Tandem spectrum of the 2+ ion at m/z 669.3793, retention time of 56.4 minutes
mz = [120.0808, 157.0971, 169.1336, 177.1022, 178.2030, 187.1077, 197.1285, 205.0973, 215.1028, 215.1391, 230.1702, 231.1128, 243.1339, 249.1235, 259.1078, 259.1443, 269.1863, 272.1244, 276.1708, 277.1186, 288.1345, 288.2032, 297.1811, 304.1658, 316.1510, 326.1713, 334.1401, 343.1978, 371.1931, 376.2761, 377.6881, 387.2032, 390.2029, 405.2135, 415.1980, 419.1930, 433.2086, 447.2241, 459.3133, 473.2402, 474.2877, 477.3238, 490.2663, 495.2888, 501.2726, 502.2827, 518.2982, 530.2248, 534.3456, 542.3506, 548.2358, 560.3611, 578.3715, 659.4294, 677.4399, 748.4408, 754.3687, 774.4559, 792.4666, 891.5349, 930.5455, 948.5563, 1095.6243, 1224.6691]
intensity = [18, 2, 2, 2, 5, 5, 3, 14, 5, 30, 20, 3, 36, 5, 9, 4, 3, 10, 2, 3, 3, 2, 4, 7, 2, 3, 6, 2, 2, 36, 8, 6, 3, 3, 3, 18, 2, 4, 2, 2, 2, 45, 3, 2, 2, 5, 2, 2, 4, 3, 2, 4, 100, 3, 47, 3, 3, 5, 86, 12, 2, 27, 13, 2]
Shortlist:
1. IEFGVDVTTK(tmt) - very strong
PTMs: a TMT 6/10/11-plex tag on K10 | Intensity explained: 87% | Bonds covered: 9 of 9 | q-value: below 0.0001 | From protein: Bifunctional phosphoribosylaminoimidazole carboxylase/phosphoribosylaminoimidazole succinocarboxamide synthetase (Paics, Q9DCL9) | Organism: Mus musculus | Measured neutral mass: 1336.744 Da
Identified fragments: 120.08 imm(F) | 157.10 int(GV) | 177.10 int(FG-CO) | 187.11 int(VD-CO) | 205.10 int(FG) | 215.10 int(VD) | 215.14 a_2 | 230.17 intact tag | 243.13 b_2 | 249.12 int(EF-CO) | 259.11 int(EF-H2O) | 272.12 int(GVD) | 277.12 int(EF) | 304.17 int(FGV) | 316.15 int(DVT) | 334.14 int(EFG) | 371.19 int(GVDV) | 376.28 y_1 | 390.20 b_3 | 419.19 int(FGVD) | 433.21 int(EFGV) | 447.22 b_4 | 459.31 y_2-H2O | 477.32 y_2 | 560.36 y_3-H2O | 578.37 y_3 | 659.43 y_4-H2O | 677.44 y_4 | 774.46 y_5-H2O | 792.47 y_5 | 891.53 y_6 | 930.55 y_7-H2O | 948.56 y_7 | 1095.62 y_8 | 1224.67 y_9

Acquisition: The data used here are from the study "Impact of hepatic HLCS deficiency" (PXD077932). The biological source of the sample is Mus musculus. Recorded for this sample: run type: fraction series; material: liver; genotype: Hlcs floxed; time: 24 h fasted; tmt mix: eGFP-injected control and iCre-injected Hlcs liver knockout; fraction: 16. Protease: trypsin. Instrument and fragmentation method: Orbitrap Fusion Lumos, HCD.